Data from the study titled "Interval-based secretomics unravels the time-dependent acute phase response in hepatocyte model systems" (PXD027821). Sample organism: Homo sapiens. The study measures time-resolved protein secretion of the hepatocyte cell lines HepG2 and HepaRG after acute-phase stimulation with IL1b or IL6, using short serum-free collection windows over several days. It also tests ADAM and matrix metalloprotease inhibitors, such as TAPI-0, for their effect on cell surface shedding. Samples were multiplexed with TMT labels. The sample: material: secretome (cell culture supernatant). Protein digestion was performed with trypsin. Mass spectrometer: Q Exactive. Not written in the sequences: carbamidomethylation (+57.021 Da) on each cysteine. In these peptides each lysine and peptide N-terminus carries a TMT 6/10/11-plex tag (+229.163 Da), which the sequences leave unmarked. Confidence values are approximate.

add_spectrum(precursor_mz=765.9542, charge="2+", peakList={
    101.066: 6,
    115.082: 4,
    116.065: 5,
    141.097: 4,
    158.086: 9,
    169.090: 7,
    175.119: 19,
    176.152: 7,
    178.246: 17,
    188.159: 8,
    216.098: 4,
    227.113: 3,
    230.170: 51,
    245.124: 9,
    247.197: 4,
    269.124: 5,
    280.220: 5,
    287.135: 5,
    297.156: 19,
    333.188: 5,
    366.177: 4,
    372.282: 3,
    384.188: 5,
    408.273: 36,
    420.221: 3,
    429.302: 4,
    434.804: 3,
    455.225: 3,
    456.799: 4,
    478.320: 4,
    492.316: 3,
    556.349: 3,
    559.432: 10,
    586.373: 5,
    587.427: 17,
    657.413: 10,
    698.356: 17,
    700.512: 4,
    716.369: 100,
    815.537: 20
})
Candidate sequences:
  KLDPAQSASR	99%
Calculated monoisotopic mass: 1529.8931 Da
Mass error: +0.5 ppm
Intensity explained: 67%
Cleavages seen: 7 of 9
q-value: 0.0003
Neutral mass: 1529.894 Da
Residues the ladder does not order: P4-A5, A8-S9
Labelled peaks: 716.37 is y7, 230.17 is cleaved tag, 815.54 is b3, 175.12 is y1, 297.16 is internal-PAQ, 587.43 is b1, 698.36 is y7-H2O, 559.43 is a1, 245.12 is y2-NH3, 384.19 is internal-PAQS, 333.19 is y3, 287.14 is internal-AQS, 269.12 is internal-AQS-H2O, 700.51 is b2, 216.10 is internal-QS, 556.35 is b6++, 492.32 is b5++, 455.23 is internal-PAQSA, 420.22 is y4